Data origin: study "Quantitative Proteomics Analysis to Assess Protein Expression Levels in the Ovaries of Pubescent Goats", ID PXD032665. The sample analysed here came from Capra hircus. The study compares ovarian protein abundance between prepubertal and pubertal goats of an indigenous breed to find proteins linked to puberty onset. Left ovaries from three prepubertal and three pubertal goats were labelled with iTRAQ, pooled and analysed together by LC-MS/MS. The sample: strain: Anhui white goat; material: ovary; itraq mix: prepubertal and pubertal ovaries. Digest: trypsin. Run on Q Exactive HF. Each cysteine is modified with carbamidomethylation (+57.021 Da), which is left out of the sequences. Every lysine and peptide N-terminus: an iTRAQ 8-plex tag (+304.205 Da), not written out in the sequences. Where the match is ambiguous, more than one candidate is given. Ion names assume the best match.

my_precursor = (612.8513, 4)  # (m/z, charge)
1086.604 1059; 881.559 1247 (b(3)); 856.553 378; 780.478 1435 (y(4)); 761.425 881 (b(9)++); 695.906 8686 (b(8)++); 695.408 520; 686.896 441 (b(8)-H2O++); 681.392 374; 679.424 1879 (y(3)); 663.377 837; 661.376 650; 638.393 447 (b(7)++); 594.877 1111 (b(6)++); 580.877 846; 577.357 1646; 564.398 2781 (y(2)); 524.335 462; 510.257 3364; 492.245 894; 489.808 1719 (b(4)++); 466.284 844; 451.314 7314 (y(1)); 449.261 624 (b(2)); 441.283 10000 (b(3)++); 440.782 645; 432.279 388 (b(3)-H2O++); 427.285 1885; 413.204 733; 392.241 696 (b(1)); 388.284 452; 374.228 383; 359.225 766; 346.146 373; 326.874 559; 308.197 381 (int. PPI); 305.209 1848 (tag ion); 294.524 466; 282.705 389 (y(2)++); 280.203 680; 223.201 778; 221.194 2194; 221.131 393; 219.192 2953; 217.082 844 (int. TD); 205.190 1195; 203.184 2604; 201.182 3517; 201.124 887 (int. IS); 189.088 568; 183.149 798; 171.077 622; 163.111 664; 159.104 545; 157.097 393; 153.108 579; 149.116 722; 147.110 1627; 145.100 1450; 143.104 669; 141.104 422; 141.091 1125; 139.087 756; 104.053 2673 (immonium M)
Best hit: SGKPPISDMFTDLK 99%
PTMs: only the fixed ones
Elemental formula: C89[13C]21H182N25[15N]3O31S
Monoisotopic mass: 2447.3862 Da
Explained intensity: 52%
Backbone bonds with an ion: 12 of 13
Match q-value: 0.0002